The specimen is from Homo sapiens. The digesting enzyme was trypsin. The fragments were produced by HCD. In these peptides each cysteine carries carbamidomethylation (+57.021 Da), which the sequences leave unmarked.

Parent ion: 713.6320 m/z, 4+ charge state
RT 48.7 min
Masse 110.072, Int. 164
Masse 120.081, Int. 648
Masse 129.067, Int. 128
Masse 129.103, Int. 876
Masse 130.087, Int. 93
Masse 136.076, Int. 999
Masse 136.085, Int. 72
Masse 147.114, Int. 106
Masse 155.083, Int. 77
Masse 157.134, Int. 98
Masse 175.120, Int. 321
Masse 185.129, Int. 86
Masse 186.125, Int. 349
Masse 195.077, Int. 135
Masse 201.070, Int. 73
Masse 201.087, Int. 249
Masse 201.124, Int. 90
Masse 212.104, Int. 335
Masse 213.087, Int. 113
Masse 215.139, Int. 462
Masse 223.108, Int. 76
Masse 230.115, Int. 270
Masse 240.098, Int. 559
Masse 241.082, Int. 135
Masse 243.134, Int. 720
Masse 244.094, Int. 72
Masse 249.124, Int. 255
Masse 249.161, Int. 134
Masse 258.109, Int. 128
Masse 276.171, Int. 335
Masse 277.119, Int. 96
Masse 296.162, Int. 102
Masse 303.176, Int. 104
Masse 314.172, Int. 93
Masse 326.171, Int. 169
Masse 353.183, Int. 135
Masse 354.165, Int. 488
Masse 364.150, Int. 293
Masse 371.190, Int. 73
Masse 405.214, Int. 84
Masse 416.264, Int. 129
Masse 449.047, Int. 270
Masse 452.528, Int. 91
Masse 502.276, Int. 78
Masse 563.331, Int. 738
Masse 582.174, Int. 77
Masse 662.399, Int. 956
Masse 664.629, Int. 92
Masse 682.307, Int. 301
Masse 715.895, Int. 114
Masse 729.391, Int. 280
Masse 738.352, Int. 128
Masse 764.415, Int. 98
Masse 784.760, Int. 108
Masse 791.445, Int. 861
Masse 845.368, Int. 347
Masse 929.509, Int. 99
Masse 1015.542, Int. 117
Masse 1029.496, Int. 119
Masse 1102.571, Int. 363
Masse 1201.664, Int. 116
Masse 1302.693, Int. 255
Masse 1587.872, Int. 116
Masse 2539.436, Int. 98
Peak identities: immonium H at 110.072 | immonium F at 120.081 | immonium Y at 136.076 | internal LA-CO at 157.134 | y1 at 175.120 | internal LA at 185.129 | internal EA at 201.087 | internal TV at 201.124 | internal EL-CO at 215.139 | a2 at 230.115 | b2-H2O at 240.098 | b2-NH3 at 241.082 | internal EL at 243.134 | b2 at 258.109 | internal FK at 276.171 | internal LEA-H2O at 296.162 | y2 at 303.176 | internal LEA at 314.172 | b3-H2O at 353.183 | b3-NH3 at 354.165 | internal AEY at 364.150 | b3 at 371.190 | y3 at 416.264 | y4 at 563.331 | y5 at 662.399 | b6-H2O at 682.307 | y12++ at 715.895 | y20+++ at 784.760 | y6 at 791.445 | b7-H2O at 845.368 | y16-H2O++ at 929.509 | y8 at 1015.542 | b9-H2O at 1029.496 | y9 at 1102.571 | y11 at 1302.693
Rank 1: QELEAEYLAVFKKTVSSHEVFLQR (99%)
Modified residues: none | Intensity explained: 70% | Stretches of unproven order: Q1-E2, A5-K12, T14-V15, S17-H18